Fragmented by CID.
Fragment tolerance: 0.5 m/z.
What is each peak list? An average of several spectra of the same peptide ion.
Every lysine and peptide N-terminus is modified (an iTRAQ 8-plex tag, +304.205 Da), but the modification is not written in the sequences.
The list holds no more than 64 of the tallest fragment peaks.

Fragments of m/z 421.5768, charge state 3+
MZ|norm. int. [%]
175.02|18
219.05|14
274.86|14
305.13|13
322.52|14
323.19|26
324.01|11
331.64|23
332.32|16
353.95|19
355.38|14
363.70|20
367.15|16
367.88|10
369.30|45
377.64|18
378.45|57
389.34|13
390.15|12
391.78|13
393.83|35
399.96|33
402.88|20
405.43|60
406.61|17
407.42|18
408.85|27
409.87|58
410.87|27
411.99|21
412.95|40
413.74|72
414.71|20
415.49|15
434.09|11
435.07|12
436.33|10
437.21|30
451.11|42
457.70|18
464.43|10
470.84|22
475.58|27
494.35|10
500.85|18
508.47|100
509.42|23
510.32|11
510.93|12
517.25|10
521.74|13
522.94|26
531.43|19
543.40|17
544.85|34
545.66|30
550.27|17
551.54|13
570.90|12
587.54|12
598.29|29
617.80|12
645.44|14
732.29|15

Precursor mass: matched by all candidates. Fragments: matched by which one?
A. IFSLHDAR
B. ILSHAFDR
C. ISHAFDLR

Best fit: B

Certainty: 0.95
Ions assigned:
- 175.02: y1
- 437.21: y3
- 508.47: y4
- 645.44: y5
- 323.19: y5^2
- 732.29: y6
- 531.43: b2
- 378.45: b4^2
- 413.74: b5^2
- 544.85: b7^2
- 369.30: b4-H2O^2
- 509.42: y4 iso1